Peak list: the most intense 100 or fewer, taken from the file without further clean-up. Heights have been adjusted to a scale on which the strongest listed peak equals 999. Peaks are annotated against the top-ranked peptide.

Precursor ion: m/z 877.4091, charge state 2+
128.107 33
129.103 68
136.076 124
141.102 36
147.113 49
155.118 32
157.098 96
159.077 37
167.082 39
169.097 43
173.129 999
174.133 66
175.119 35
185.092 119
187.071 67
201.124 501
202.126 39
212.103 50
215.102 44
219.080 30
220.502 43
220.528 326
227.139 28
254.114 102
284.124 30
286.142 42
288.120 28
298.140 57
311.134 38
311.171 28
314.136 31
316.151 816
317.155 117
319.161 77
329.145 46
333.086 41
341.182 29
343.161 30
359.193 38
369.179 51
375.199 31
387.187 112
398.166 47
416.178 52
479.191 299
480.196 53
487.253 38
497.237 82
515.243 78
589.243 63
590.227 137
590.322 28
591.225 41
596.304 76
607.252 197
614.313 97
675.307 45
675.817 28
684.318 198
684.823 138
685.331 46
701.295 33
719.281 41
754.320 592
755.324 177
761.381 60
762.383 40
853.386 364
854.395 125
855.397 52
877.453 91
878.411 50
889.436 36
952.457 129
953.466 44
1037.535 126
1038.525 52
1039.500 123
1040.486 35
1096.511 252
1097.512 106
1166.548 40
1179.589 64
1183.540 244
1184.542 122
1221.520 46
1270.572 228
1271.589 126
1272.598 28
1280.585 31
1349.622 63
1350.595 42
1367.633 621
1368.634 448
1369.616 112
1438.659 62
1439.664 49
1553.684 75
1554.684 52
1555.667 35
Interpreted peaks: y1 +K at 147.113; y3 +GD at 319.161; y4 +C[Carbamidomethyl] at 479.191; y5 +Q at 607.252; y6 +F at 754.320; y7 +V at 853.386; y8 +V at 952.457; y9 +S at 1039.500; y10 +G at 1096.511; y11 +S at 1183.540; y12 +S at 1270.572; y13 +P at 1367.633; y13++ at 684.318; y14 +A at 1438.659; y15 +D at 1553.684; b2 +TV at 201.124; b3 +D at 316.151; b4 +A at 387.187; y1-H2O at 129.103; y5-H2O at 589.243; y5-NH3 at 590.227; y13-H2O at 1349.622; y13-NH3 at 1350.595; y13-H2O++ at 675.307; b3-H2O at 298.140; b4-H2O at 369.179; a2 at 173.129; a4 at 359.193; int(AP-CO) at 141.102; int(PS-CO) at 157.098; int(DA-CO) at 159.077; int(PS-H2O) at 167.082; int(AP) at 169.097; int(PS) at 185.092; int(DA) at 187.071; int(VD) at 215.102; int(DAP) at 284.124; int(VDA) at 286.142; int(PSSG) at 329.145; int(C[Carbamidomethyl]GD) at 333.086; int(APSS) at 343.161; int(PSSGS) at 416.178; int(PSSGSV) at 515.243; a2 isotope at 174.133; b2 isotope at 202.126; b3 isotope at 317.155; y4 isotope at 480.196; y5-NH3 isotope at 591.225; y13++ isotope at 684.823; y13++ 2nd isotope at 685.331; y6 isotope at 755.324; y7 isotope at 854.395; y7 2nd isotope at 855.397; y8 isotope at 953.466; y10 isotope at 1097.512; y11 isotope at 1184.542; y13 isotope at 1368.634; y14 isotope at 1439.664; y15 isotope at 1554.684
Best hit: TVDAPSSGSVVFQC[Carbamidomethyl]GDK (confidence 0.99)
Mods: carbamidomethylation on C14 | Molecular formula: C73H116N20O28S | Precursor error: +2.7 ppm | Matched intensity: 79% | Backbone bonds with an ion: 14 of 16 | From protein: SRS34A (BN1205_018330, A0A0F7V1Z5) | Position in protein: 44-60 | Taxon: Toxoplasma gondii | Observed mass: 1752.804 Da | Stretches of unproven order: T1-V2, G15-D16

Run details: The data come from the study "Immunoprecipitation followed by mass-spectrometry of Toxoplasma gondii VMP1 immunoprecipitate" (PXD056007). Organism of origin: Toxoplasma gondii RH. Experimental condition: strain: RH TIR1; material: tachyzoites grown in human foreskin fibroblasts; genotype: parental (RHTIR1); treatment: no auxin (IAA); time: 48 h post-infection; extract: anti-HA immunoprecipitate. Digestion: trypsin. Measured on Q Exactive HF (HCD).